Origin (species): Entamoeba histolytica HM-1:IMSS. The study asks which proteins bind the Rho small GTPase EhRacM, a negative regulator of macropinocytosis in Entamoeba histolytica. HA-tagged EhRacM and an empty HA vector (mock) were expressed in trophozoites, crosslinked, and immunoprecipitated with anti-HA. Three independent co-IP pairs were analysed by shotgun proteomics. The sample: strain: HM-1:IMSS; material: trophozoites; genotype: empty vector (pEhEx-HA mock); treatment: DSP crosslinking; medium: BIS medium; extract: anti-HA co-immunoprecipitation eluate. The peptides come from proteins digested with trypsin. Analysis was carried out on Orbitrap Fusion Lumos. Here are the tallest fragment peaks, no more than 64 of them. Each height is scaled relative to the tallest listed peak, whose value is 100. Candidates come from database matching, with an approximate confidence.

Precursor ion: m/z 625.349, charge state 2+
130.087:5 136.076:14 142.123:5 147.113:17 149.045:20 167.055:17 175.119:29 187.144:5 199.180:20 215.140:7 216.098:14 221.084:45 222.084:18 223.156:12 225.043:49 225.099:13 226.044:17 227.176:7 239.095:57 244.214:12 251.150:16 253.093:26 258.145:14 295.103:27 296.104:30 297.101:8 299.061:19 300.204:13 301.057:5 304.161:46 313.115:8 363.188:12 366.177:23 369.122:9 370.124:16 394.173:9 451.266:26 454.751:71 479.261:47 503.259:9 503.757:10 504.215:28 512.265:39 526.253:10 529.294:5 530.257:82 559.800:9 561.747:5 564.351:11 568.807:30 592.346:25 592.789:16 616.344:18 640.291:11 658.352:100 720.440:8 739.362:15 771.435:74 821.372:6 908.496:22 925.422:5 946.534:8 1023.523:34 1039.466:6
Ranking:
* ILDHIKPEER [0.99]
Chemical formula: C55H92N16O17; Monoisotopic mass: 1248.6826 Da; Matched intensity: 58%; Bond coverage: 8 of 9; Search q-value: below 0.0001
Assignments: y1 = 175.12 | y2 = 304.16 | y4 = 530.26 | y5 = 658.35 | y6 = 771.44 | y7 = 908.50 | y7^2 = 454.75 | y8 = 1023.52 | y8^2 = 512.27 | y9^2 = 568.81 | b2 = 227.18 | b4 = 479.26 | b5 = 592.35 | b6 = 720.44 | b8 = 946.53 | y8-H2O^2 = 503.26 | y9-H2O^2 = 559.80 | a2 = 199.18 | a4 = 451.27 | a5 = 564.35 | parent-H2O^2 = 616.34 | internal-HI-CO = 223.16 | internal-DH-CO = 225.10 | internal-HI = 251.15 | internal-DH = 253.09 | internal-LDH = 366.18 | y8-H2O^2 iso1 = 503.76